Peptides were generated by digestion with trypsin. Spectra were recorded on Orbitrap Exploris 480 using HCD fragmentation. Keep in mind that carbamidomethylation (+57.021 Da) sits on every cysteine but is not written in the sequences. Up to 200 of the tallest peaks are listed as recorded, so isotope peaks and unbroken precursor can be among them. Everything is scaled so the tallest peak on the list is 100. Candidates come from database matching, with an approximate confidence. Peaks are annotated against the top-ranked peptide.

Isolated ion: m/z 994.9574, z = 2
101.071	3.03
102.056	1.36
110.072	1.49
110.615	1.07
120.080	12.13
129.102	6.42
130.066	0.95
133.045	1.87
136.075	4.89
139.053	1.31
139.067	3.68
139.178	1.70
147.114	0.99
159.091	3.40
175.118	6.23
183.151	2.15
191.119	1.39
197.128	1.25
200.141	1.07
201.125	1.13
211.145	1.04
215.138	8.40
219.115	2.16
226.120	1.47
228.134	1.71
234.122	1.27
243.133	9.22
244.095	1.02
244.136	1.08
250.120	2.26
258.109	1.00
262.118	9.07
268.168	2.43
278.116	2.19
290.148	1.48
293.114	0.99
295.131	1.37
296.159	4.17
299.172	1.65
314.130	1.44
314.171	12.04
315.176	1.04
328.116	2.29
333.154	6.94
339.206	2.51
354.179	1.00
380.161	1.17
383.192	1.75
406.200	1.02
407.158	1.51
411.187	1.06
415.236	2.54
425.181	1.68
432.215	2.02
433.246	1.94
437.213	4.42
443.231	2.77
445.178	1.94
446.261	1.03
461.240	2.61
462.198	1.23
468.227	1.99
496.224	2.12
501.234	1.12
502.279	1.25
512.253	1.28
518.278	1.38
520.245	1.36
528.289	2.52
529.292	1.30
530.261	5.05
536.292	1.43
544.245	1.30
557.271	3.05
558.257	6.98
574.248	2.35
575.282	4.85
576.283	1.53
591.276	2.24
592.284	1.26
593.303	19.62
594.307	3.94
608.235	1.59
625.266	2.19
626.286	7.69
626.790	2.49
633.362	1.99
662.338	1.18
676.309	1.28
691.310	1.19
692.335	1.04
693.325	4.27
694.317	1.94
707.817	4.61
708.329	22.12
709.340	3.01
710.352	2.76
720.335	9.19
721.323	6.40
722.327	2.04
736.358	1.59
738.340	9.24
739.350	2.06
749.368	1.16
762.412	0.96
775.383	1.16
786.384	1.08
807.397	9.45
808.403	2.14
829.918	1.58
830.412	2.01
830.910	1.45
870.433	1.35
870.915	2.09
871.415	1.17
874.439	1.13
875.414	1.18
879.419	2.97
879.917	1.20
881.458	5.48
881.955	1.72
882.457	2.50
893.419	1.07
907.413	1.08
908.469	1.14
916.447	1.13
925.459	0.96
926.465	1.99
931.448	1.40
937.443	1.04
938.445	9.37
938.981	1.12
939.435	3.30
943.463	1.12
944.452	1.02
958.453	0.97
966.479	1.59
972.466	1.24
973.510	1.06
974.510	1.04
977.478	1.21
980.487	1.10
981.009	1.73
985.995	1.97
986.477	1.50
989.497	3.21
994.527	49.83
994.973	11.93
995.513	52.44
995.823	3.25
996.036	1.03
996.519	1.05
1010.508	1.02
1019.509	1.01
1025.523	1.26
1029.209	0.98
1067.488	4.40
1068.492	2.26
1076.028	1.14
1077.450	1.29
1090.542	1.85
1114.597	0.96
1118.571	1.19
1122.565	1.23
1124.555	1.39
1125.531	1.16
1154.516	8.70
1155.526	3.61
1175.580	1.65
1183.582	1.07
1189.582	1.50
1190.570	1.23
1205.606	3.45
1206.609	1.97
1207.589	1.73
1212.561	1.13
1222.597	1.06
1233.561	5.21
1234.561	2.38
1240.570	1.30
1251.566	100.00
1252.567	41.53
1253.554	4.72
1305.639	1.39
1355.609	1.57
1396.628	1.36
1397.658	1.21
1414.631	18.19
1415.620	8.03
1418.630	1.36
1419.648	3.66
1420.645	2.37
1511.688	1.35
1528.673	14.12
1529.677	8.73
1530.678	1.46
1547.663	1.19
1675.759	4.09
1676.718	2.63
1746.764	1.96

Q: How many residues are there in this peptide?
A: Residues: 17.

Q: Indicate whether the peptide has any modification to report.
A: Yes, it is modified: deamidation on N12.

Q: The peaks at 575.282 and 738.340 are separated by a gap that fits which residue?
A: The gap equals 163.058 and corresponds to tyrosine (Y), which has a residue mass of 163.063.

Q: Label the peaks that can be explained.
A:
175.118 y1
290.148 y2
437.213 y3
593.303 y5
708.329 y6
807.397 y7
938.445 y8
1067.488 y9
1154.516 y10
1251.566 y11
626.286 y11 2+
1414.631 y12
707.817 y12 2+
1528.673 y13
1675.759 y14
1746.764 y15
243.133 b2
314.171 b3
461.240 b4
575.282 b5
738.340 b6
518.278 y4-H2O
691.310 y6-NH3
1233.561 y11-H2O
296.159 b3-H2O
443.231 b4-H2O
557.271 b5-H2O
558.257 b5-NH3
720.335 b6-H2O
721.323 b6-NH3
102.056 a1
215.138 a2
433.246 a4
710.352 a6
191.119 AF-CO internal
219.115 AF internal
234.122 FN-CO internal
262.118 FN internal
333.154 AFN internal
425.181 FNY internal
462.198 NYPS internal
544.245 PSEMV internal
120.080 F immonium
136.075 Y immonium
244.136 b2 iso1
315.176 b3 iso1
576.283 b5 iso1
594.307 y5 iso1
626.790 y11 2+ iso1
722.327 b6-NH3 iso1
739.350 b6 iso1
808.403 y7 iso1
1068.492 y9 iso1
1155.526 y10 iso1
1234.561 y11-H2O iso1
1252.567 y11 iso1
1529.677 y13 iso1
1530.678 y13 iso2

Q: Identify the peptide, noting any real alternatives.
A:
1) ELAFNYPSEMVN(+0.98)GVFDR (0.99)